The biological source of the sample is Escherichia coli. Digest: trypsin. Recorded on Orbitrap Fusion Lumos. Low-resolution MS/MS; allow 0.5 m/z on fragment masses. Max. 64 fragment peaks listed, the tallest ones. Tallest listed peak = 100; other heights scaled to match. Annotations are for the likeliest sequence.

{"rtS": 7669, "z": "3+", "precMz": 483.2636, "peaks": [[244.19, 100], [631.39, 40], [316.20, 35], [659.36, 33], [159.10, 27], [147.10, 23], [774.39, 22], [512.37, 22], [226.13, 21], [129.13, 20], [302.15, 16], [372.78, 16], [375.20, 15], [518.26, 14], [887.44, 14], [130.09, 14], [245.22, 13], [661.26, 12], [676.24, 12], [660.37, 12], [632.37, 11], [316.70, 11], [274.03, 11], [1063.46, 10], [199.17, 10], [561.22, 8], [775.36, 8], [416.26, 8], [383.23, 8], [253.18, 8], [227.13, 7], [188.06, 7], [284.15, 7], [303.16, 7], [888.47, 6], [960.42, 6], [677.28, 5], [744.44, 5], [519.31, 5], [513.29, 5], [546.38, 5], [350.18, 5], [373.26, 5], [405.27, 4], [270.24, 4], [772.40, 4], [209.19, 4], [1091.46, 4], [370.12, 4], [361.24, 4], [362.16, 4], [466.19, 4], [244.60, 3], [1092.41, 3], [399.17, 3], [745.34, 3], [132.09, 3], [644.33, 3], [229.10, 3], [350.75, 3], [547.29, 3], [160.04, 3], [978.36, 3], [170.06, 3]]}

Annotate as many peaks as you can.
147.10 y1 +K, 244.19 y2 +P, 375.20 y3 +M, 188.06 y3^2, 561.22 y4 +W, 676.24 y5 +D, 383.23 b3 +LLR, 512.37 b4 +E, 659.36 b5 +F, 887.44 b7 +LD, 129.13 y1-H2O, 226.13 y2-H2O, 209.19 b2-H2O, 199.17 a2, 631.39 a5, 159.10 W immonium, 513.29 b4 isotope, 660.37 b5 isotope, 677.28 y5 isotope, 888.47 b7 isotope

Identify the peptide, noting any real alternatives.
LLREFLDWMPK - 98%